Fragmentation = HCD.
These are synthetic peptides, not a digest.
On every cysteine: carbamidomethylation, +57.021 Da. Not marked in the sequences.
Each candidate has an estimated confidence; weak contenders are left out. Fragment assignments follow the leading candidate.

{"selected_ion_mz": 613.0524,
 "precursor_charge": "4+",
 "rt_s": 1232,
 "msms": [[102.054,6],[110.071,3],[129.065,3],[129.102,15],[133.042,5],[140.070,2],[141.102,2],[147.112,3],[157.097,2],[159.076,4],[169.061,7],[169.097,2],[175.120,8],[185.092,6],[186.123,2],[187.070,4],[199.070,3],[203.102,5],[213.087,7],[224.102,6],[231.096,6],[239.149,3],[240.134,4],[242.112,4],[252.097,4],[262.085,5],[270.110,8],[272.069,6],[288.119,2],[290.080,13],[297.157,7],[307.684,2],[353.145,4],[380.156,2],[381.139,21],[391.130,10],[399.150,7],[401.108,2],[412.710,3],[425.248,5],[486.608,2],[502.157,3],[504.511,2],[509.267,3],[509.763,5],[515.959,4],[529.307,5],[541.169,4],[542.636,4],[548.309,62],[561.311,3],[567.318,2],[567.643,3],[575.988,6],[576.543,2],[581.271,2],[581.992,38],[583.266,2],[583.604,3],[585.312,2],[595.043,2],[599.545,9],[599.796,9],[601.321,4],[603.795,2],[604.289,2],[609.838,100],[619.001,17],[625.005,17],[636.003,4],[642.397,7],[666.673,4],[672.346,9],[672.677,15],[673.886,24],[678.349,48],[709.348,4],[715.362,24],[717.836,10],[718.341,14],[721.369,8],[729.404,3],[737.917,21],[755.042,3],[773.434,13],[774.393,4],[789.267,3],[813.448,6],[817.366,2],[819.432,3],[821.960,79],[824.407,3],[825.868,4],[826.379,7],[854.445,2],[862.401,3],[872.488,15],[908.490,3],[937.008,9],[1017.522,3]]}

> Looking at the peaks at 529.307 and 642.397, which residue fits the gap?
The gap amounts to 113.090; the matching residue is leucine or isoleucine (L/I) at residue mass 113.084.

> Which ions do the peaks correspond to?
a(1) at 102.054, immonium H at 110.071, immonium C(cam) at 133.042, internal PA-CO at 141.102, internal SP-CO at 157.097, a(2) at 159.076, b(2)-H2O at 169.061, internal PA at 169.097, y(1) at 175.120, internal SP at 185.092, b(2) at 187.070, internal TE-CO at 203.102, internal TE-H2O at 213.087, internal GSP-H2O at 224.102, internal TE at 231.096, internal GSP at 242.112, internal EC-CO at 262.085, b(3)-H2O at 270.110, internal EC-H2O at 272.069, b(3) at 288.119, internal EC at 290.080, internal PAQ at 297.157, internal TEC at 391.130, b(4)-H2O at 399.150, internal PAQK at 425.248, y(14)³⁺ at 515.959, y(5) at 529.307, y(15)³⁺ at 548.309, y(10)²⁺ at 561.311, y(16)³⁺ at 581.992, y(11)-NH3²⁺ at 601.321, y(11)²⁺ at 609.838, y(17)³⁺ at 625.005, y(6) at 642.397, y(12)²⁺ at 673.886, y(18)³⁺ at 678.349, y(19)³⁺ at 721.369, y(13)-NH3²⁺ at 729.404, y(13)²⁺ at 737.917, y(20)³⁺ at 755.042, y(14)²⁺ at 773.434, b(7)-H2O at 789.267, y(15)-NH3²⁺ at 813.448, y(15)²⁺ at 821.960, y(16)²⁺ at 872.488, y(8) at 908.490, y(17)²⁺ at 937.008

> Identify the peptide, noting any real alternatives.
{"EGTECETPAQKPGRHELGSPLR": 0.99}

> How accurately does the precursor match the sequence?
-0.4 ppm, based on a calculated m/z of 613.0527.